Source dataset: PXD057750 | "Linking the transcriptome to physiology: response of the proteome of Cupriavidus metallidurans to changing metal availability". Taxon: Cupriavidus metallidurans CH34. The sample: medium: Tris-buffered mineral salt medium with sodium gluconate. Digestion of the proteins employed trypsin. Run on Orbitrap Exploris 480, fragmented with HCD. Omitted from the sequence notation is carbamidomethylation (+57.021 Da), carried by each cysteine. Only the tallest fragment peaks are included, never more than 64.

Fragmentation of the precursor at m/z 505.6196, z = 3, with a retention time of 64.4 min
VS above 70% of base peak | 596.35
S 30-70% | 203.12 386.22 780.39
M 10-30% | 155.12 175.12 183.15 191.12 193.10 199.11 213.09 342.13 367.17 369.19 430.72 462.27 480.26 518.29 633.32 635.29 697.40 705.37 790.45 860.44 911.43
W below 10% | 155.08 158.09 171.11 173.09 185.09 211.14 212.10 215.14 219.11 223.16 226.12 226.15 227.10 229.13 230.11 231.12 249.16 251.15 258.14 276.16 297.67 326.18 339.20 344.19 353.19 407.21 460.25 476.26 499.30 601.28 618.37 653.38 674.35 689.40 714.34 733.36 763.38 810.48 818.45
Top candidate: TQHLPQITPLPNR, 99%
Mods: none
Elemental formula: C67H111N21O19
Monoisotopic mass: 1513.8365 Da
Precursor mass error: +0.3 ppm
Matched intensity: 52%
Backbone bonds with an ion: 9 of 12
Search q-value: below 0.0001
From protein: Alpha-dehydro-beta-deoxy-D-glucarate aldolase (garL, Q1LMW0)
Location: 2-14
Protein's organism: Cupriavidus metallidurans
Residues whose order the peaks leave open: T1-Q2, P5-Q6, P11-N12
Labelled peaks: y1 at 175.12, y3 at 386.22, y4 at 499.30, y5 at 596.35, y6 at 697.40, y7 at 810.48, b2 at 230.11, b3 at 367.17, b4 at 480.26, b6 at 705.37, b6^2+ at 353.19, b7 at 818.45, b8^2+ at 460.25, y1-NH3 at 158.09, y3-NH3 at 369.19, b2-H2O at 212.10, b2-NH3 at 213.09, b6-H2O^2+ at 344.19, a7 at 790.45, int. TP-CO at 171.11, int. LP-CO at 183.15, int. TP at 199.11, int. LP at 211.14, int. IT at 215.14, int. HL-CO at 223.16, int. PQ at 226.12, int. HL at 251.15, int. QHLP at 476.26
Apparently also in the isolation window: GYKIPDFPEDPKTEEEK (4+, m/z 506.25): b4 at 462.27, y5 at 635.29, b6 at 674.35, y6 at 763.38, y7 at 860.44